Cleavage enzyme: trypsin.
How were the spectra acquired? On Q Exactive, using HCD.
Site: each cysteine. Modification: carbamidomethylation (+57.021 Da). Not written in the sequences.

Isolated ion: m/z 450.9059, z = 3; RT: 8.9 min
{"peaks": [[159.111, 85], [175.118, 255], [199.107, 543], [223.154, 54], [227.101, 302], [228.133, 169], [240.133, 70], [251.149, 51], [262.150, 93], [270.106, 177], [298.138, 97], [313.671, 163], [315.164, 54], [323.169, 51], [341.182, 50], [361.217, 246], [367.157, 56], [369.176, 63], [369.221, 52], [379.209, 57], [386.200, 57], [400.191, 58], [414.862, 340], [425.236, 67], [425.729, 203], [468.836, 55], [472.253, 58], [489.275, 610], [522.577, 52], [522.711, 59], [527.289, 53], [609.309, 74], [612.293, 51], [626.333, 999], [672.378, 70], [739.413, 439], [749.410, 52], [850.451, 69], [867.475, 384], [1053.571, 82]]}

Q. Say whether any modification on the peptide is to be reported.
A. No modifications to list.

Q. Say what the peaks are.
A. y1+ +R 175.118; y2+ +S 262.150; y3+ +V 361.217; y4+ +Q 489.275; y5+ +H 626.333; y5++ 313.671; y6+ +I 739.413; y7+ +Q 867.475; y9+ +SV 1053.571; y9++ 527.289; b2+ +PE 227.101; b3+ +A 298.138; b6+ +SVQ 612.293; y4-NH3+ 472.253; y5-NH3+ 609.309; y7-NH3+ 850.451; y7-H2O++ 425.236; y7-NH3++ 425.729; b4-H2O+ 367.157; a2+ 199.107; internal-IH-CO 223.154; internal-VQ 228.133; internal-IH 251.149; internal-SVQ 315.164; internal-QIH 379.209; internal-ASVQ 386.200

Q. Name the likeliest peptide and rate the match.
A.
1. PEASVQIHQVSR, secure